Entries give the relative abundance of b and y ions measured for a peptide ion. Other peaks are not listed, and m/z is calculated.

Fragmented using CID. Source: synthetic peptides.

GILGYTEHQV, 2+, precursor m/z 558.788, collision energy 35
	171.113[300] (b2)
	246.145[300] (y2)
	284.197[1400] (b3)
	341.218[700] (b4)
	383.204[900] (y3)
	388.682[300] (y6++)
	436.219[100] (b8++)
	473.735[10000] (y8++)
	500.248[4800] (b9++)
	504.282[2300] (b5)
	512.246[1300] (y4)
	605.329[700] (b6)
	613.294[3401] (y5)
	734.372[300] (b7)
	776.357[1700] (y6)
	833.379[4900] (y7)
	871.431[600] (b8)
	946.463[1500] (y8)
	999.489[300] (b9)

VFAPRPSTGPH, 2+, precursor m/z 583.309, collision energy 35
	247.144[2500] (b2)
	253.130[700] (y2)
	286.171[100] (b5++)
	310.151[500] (y3)
	318.181[800] (b3)
	376.196[200] (y7++)
	378.214[400] (b7++)
	411.199[700] (y4)
	415.234[800] (b4)
	424.722[5298] (y8++)
	457.248[900] (b9++)
	460.241[10000] (y9++)
	498.231[400] (y5)
	505.775[800] (b10++)
	533.775[4399] (y10++)
	571.335[2000] (b5)
	595.283[1300] (y6)
	668.388[200] (b6)
	751.385[500] (y7)
	755.420[700] (b7)
	848.437[7202] (y8)
	856.468[1200] (b8)
	913.489[3401] (b9)
	919.474[4500] (y9)
	1010.542[1000] (b10)
	1066.543[300] (y10)

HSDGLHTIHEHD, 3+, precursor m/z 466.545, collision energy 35
	225.098[1600] (b2)
	271.104[3200] (y2)
	324.148[4798] (b6++)
	340.125[1999] (b3)
	374.672[4798] (b7++)
	376.172[1999] (y6++)
	400.146[1999] (y3)
	431.214[1200] (b8++)
	444.702[4398] (y7++)
	499.744[1600] (b9++)
	510.231[3600] (b5)
	529.754[4798] (y9++)
	537.205[4398] (y4)
	564.265[4398] (b10++)
	587.268[3600] (y10++)
	630.784[10000] (y11++)
	632.794[1600] (b11++)
	647.290[1200] (b6)
	650.289[3600] (y5)
	751.337[4798] (y6)
	861.421[400] (b8)

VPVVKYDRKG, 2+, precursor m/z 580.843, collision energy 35
	197.128[900] (b2)
	296.197[1801] (b3)
	360.235[1500] (y3)
	383.714[300] (y6++)
	395.265[900] (b4)
	433.248[700] (y7++)
	475.262[600] (y4)
	479.279[100] (b8++)
	482.782[1200] (y8++)
	523.360[800] (b5)
	531.309[10000] (y9++)
	543.327[2600] (b9++)
	638.326[4099] (y5)
	686.424[200] (b6)
	766.421[3501] (y6)
	801.451[1200] (b7)
	865.489[3101] (y7)
	957.552[300] (b8)
	964.557[1400] (y8)
	1061.610[200] (y9)